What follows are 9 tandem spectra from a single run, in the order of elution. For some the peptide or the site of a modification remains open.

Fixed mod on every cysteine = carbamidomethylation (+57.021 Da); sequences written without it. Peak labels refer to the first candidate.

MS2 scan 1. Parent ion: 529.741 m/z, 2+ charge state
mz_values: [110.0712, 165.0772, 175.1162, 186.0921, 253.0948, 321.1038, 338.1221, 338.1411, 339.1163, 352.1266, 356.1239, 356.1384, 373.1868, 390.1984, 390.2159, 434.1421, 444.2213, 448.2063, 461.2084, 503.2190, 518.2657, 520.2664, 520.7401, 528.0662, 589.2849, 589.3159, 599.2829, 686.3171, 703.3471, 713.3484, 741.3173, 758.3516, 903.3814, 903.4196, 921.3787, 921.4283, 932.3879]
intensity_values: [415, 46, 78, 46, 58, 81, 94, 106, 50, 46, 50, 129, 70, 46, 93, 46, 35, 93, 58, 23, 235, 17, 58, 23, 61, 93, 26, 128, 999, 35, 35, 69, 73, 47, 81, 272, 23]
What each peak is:
y1: 175.1162
p-H2O++: 520.7401
Proposed sequence: MPCEPAPTR (confidence 60%) or anything else (confidence 40%)
Measured neutral mass: 1057.467 Da

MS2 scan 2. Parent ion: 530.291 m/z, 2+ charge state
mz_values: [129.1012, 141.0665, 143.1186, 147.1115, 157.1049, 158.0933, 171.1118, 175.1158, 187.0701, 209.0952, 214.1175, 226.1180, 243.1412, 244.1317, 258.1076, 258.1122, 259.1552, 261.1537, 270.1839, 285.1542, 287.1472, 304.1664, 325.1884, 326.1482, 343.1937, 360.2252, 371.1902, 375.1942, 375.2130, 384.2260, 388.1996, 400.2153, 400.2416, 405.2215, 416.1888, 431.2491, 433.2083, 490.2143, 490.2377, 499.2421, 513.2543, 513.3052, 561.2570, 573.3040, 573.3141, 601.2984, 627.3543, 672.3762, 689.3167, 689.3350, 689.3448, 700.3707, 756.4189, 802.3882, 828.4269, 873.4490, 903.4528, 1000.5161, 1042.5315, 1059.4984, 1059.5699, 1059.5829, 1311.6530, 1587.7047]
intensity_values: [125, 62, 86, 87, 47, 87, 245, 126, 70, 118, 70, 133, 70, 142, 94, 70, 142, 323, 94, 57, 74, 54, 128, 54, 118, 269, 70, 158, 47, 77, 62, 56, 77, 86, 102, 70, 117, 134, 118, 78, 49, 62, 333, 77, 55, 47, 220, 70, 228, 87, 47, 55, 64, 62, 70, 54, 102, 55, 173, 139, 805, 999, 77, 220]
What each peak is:
y1-H2O: 157.1049
y1-NH3: 158.0933
y1: 175.1158
b2-NH3: 287.1472
b2: 304.1664
a3: 405.2215
b3-NH3: 416.1888
b3: 433.2083
b4-NH3: 513.2543
a5: 573.3040
b5: 601.2984
y6: 627.3543
a6: 672.3762
b6: 700.3707
y7: 756.4189
b7: 828.4269
y8: 903.4528
Proposed sequence: RFEPAVQGR (confidence 90%)
Molecular formula: C46H74N16O13
Explained intensity: 17%
Measured neutral mass: 1058.567 Da
Another precursor seems to contribute: ADALQADAER [z=2] - b2 187.0701, b3 258.1076, b4 371.1902, y3 375.1942, y4 490.2143, b5 499.2421, y5 561.2570, y6 689.3167, y7 802.3882

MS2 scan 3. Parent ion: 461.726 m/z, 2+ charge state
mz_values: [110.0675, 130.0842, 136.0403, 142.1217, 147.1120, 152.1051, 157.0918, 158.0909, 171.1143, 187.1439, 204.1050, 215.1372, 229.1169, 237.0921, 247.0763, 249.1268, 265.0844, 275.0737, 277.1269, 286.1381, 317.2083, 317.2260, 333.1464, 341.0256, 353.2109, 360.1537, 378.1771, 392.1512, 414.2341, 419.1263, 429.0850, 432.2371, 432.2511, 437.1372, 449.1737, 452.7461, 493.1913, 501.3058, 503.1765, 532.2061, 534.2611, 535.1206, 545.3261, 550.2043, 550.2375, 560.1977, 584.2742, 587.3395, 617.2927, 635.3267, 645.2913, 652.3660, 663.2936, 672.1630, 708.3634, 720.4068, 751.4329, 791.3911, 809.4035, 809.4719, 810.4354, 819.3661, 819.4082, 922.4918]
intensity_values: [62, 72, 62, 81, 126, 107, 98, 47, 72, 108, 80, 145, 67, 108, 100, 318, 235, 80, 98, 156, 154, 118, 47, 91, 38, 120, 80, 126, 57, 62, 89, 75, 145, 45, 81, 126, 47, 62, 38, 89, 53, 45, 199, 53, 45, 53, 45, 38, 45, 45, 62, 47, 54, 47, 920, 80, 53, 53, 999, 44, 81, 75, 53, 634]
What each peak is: none made
Proposed sequence: none found
Measured neutral mass: 921.437 Da

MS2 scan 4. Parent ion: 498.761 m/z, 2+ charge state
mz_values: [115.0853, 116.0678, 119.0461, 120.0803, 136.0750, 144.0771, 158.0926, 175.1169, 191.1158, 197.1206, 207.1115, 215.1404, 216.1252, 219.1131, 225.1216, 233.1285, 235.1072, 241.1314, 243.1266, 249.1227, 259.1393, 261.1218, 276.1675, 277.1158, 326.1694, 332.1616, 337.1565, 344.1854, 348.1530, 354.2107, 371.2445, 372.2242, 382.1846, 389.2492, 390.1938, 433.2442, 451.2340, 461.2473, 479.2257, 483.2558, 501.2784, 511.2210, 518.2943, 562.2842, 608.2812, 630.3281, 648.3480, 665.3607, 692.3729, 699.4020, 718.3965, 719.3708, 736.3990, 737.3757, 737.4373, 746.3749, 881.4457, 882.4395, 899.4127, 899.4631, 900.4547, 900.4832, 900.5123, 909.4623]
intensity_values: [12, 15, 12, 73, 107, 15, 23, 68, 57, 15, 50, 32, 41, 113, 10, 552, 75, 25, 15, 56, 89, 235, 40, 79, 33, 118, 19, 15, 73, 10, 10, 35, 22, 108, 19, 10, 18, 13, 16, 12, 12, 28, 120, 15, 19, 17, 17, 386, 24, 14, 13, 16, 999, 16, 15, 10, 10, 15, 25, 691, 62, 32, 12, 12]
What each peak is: none made
Proposed sequence: no peptide assigned
Measured neutral mass: 995.507 Da

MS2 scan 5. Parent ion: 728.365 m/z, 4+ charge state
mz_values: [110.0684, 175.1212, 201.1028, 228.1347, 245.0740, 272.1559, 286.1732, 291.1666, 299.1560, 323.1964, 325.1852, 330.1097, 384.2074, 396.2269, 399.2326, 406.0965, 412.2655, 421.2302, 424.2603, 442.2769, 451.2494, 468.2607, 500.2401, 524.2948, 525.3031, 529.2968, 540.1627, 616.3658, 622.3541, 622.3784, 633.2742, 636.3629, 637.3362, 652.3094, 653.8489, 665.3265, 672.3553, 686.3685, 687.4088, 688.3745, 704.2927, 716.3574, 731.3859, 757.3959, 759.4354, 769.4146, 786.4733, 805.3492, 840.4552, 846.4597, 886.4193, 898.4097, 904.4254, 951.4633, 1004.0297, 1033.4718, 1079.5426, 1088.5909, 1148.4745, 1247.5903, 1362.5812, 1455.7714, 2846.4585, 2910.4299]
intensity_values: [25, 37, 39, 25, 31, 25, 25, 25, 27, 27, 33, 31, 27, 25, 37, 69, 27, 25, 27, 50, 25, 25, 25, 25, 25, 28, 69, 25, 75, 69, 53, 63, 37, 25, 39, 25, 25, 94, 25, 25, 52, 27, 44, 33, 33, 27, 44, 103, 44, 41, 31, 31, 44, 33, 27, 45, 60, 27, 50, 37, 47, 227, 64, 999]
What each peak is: none made
Proposed sequence: no peptide assigned
Measured neutral mass: 2909.431 Da

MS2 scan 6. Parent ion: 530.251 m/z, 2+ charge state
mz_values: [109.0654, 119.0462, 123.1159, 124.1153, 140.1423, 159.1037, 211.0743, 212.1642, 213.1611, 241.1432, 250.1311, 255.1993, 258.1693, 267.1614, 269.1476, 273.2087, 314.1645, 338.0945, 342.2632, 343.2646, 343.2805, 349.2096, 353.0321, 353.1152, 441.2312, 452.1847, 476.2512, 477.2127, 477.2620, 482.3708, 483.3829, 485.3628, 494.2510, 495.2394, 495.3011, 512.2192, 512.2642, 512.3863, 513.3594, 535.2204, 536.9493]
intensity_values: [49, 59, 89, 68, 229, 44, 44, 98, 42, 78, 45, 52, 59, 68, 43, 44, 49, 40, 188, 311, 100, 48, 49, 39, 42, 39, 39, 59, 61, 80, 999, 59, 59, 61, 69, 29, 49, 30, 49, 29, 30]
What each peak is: none made
Proposed sequence: unassigned
Measured neutral mass: 1058.487 Da

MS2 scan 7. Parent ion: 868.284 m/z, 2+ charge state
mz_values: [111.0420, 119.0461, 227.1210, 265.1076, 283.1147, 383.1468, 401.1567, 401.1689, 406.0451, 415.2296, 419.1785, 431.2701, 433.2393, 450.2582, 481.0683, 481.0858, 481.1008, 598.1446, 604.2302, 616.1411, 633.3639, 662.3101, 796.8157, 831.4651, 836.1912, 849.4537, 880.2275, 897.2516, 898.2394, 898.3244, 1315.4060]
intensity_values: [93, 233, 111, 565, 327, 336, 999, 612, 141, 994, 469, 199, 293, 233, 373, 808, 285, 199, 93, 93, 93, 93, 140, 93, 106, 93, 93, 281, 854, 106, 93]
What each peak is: none made
Proposed sequence: unidentified
Measured neutral mass: 1734.553 Da

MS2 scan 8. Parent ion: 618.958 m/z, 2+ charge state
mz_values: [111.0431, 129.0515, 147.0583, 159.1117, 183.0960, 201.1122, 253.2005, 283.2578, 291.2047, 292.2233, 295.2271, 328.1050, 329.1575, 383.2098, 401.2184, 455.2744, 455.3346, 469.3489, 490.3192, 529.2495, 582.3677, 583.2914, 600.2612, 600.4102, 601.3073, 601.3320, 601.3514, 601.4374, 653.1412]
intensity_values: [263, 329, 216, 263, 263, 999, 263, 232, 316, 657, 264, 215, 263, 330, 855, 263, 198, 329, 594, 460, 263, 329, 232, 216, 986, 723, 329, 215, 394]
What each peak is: none made
Proposed sequence: unknown
Measured neutral mass: 1235.901 Da

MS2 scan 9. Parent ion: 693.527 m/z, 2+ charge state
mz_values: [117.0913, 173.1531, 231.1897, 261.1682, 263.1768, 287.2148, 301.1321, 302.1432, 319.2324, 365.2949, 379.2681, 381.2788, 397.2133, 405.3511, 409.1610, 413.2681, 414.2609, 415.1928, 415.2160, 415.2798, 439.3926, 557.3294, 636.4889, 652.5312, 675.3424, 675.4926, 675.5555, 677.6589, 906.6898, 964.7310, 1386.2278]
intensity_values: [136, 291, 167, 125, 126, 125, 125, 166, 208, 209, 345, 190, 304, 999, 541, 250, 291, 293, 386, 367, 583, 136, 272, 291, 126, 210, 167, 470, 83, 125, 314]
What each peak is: none made
Proposed sequence: unassigned
Measured neutral mass: 1385.039 Da

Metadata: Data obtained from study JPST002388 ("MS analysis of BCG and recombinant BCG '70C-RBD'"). Experimental condition: organism: Mycobacterium bovis BCG; medium: Sauton medium; extract: SDS-PAGE gel band, in-gel trypsin digest. Protein cleavage by trypsin. Instrument of acquisition: TripleTOF 5600.